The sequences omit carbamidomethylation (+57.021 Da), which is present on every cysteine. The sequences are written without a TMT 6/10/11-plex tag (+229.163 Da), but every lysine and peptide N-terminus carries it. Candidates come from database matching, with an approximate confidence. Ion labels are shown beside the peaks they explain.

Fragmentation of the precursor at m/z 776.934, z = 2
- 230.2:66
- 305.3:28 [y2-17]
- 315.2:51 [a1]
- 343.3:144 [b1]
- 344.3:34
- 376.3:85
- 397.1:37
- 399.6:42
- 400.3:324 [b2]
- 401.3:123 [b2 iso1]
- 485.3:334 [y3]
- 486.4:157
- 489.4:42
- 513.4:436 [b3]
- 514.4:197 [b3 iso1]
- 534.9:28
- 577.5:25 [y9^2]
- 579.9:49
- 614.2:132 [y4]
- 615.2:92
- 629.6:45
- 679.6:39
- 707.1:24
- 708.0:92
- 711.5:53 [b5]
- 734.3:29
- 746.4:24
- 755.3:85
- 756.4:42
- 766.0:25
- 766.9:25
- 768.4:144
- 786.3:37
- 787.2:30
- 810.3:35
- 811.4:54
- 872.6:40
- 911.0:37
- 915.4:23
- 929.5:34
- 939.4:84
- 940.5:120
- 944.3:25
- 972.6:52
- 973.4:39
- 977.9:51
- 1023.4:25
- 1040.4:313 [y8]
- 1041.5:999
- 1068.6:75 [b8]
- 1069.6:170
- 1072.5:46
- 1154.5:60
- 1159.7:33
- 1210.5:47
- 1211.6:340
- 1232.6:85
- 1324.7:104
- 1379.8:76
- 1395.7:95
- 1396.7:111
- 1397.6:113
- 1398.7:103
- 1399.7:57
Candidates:
* LGIPTVEEYFR | 0.99
Calculated monoisotopic mass: 1551.8500 Da; Explained intensity: 34%; Protein: Acyl-CoA dehydrogenase family member 10 (Acad10, Q8K370); Protein positions: 523-533; Species: Mus musculus; Order taken from the database: P4-T5, V6-E7, Y9-R11

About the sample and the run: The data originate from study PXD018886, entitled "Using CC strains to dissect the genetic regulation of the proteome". Organism: Mus musculus. Sample details: material: liver; strain: Collaborative Cross inbred strains (mixed); mixed: 10 Collaborative Cross mice of both sexes plus pooled reference channel. Proteolysis was carried out with trypsin. Acquisition: CID on Orbitrap Fusion Lumos. Fragment tolerance: 0.5 m/z.